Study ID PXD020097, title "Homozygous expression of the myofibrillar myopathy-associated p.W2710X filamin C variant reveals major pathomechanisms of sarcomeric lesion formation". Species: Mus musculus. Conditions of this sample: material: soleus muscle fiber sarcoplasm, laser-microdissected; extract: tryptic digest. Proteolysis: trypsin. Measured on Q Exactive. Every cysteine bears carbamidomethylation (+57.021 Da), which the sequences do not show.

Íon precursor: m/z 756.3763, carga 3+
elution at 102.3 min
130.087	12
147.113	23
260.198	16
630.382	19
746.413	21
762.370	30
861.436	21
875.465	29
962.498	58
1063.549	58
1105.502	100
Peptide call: [Formyl]-SEFKLELDDVTSNMEQIIK
Confidence in the match: very low, 25%
Alternatives: SEFK[Formyl]LELDDVTSNMEQIIK (very low, 10%)
Measured neutral mass: 2266.107 Da
Annotation for the first candidate:
130.087  y1-NH3
147.113  y1
260.198  y2
630.382  y5
762.370  b6
962.498  y8
1063.549  y9
1105.502  b9